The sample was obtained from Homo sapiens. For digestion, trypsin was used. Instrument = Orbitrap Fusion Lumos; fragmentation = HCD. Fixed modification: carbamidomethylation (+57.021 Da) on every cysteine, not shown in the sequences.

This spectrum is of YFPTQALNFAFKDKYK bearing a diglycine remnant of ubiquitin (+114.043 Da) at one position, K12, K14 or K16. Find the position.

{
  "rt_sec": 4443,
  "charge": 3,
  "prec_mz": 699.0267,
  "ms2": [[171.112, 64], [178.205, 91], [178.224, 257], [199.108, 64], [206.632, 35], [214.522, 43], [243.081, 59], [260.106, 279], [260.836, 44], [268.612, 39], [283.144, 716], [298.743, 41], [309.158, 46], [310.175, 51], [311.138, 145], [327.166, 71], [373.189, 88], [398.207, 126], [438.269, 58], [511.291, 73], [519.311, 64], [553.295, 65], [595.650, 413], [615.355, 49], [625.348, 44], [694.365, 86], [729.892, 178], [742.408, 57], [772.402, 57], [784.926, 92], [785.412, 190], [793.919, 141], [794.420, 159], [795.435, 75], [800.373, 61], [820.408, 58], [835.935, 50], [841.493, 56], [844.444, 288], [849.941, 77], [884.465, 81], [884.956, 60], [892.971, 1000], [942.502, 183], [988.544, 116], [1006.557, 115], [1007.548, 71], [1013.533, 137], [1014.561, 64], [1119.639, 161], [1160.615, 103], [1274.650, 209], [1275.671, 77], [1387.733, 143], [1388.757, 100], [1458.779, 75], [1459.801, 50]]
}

Evidence: y(3) at 438.269 and y(4) at 553.295. Fits K12. Does not fit K14. Compatible with y(2) at 310.175, y(3) at 438.269 and y(4) at 553.295: K12. Not compatible: K16. Modified at K12: YFPTQALNFAFK(gg)DKYK.

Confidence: secure
Peak labels: 171.112 [int(PT-CO)] | 199.108 [int(PT)] | 283.144 [a(2)] | 310.175 [y(2)] | 311.138 [b(2)] | 327.166 [int(PTQ)] | 438.269 [y(3)] | 553.295 [y(4)] | 595.650 [y(14)+++] | 694.365 [y(10)++] | 729.892 [y(11)++] | 784.926 [y(12)-H2O++] | 785.412 [y(12)-NH3++] | 793.919 [y(12)++] | 794.420 [y(12)++ isotope] | 795.435 [y(5)] | 820.408 [b(13)-H2O++] | 835.935 [y(13)-NH3++] | 844.444 [y(13)++] | 884.465 [y(14)-NH3++] | 892.971 [y(14)++] | 942.502 [y(6)] | 1013.533 [y(7)] | 1160.615 [y(8)] | 1274.650 [y(9)] | 1387.733 [y(10)] | 1458.779 [y(11)]